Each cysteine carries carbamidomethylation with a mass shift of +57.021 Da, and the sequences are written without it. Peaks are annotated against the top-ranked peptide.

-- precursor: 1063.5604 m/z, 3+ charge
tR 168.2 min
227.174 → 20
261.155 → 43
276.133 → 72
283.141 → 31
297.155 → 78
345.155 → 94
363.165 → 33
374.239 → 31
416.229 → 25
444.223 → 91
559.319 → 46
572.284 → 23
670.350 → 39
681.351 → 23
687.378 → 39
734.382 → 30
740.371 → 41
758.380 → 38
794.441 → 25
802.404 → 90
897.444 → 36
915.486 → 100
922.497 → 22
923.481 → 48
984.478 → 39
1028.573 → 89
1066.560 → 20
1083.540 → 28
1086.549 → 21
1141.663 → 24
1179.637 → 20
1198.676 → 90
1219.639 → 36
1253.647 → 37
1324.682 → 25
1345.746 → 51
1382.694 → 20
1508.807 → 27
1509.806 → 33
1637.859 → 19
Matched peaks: internal LL 227.174, y2 261.155, b2 276.133, internal QPG 283.141, internal PAQ 297.155, b3-H2O 345.155, b3 363.165, y3 374.239, b4-H2O 444.223, y5 559.319, y6-NH3 670.350, y6 687.378, b7-H2O 740.371, b7 758.380, y7 802.404, y8 915.486, y9 1028.573, y19-NH3^2 1066.560, y10 1141.663, y11 1198.676, y12 1345.746, y13 1508.807, y13 isotope 1509.806, y14 1637.859
Proposed peptide: FQSVPAQPGQTSPLLQ[Deamidated]YFGILLDQGQLNK
Probability correct: 75%
Not ruled out: FQSVPAQPGQTSPLLQYFGILLDQGQLNK at M+1 (prob. 15%); FQSVPAQPGQ[Deamidated]TSPLLQYFGILLDQGQLNK (prob. 10%)

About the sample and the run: The sample comes from Mus musculus. Conditions of this sample: genotype: wild type. Peptides were generated by digestion with trypsin. These are HCD spectra acquired on Q Exactive Plus.